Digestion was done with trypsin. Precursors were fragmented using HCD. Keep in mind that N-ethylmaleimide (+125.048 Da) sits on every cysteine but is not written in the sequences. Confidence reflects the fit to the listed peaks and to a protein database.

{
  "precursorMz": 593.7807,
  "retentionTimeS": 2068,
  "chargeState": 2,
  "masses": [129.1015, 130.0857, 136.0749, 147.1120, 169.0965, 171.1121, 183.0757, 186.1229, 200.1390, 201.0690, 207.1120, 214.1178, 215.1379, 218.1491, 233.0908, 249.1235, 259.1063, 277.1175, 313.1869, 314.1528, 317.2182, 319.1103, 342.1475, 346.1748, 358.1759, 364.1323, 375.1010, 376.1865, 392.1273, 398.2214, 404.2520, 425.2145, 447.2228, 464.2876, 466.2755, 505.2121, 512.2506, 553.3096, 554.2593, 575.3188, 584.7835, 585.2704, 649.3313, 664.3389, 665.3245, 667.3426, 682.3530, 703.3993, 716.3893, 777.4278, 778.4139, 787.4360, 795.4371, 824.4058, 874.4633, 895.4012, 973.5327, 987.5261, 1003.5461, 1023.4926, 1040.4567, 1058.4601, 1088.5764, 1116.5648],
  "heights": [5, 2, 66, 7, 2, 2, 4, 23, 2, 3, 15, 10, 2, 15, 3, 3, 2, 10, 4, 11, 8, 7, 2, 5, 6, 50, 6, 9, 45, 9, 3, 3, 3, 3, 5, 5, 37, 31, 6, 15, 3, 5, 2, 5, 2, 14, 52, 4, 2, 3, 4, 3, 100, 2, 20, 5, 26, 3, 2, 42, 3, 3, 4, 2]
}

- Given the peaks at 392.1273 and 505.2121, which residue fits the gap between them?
  The step is 113.0848; leucine or isoleucine (L/I) has residue mass 113.0841 and matches it.

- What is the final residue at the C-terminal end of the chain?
  The residue is lysine (K).

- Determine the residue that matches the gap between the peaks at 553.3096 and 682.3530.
  The difference is 129.0434, which corresponds to glutamate (E), residue mass 129.0426.

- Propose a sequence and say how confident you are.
  YCLESYRK [almost certain]

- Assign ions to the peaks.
  129.1015 = y_1-H2O | 130.0857 = y_1-NH3 | 136.0749 = Y immonium | 147.1120 = y_1 | 314.1528 = int CL-CO | 342.1475 = int CL | 364.1323 = a_2 | 392.1273 = b_2 | 398.2214 = y_6++ | 466.2755 = y_3 | 505.2121 = b_3 | 512.2506 = y_7++ | 553.3096 = y_4 | 585.2704 = parent-NH3++ | 664.3389 = y_5-H2O | 665.3245 = y_5-NH3 | 682.3530 = y_5 | 777.4278 = y_6-H2O | 778.4139 = y_6-NH3 | 795.4371 = y_6 | 1023.4926 = y_7 | 1040.4567 = b_7

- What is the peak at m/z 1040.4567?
  Ion b_7 is the peak at m/z 1040.4567: the first 7 residues (YCLESYR), charge 1+.

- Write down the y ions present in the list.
  y1, y3, y4, y5, y6 and y7.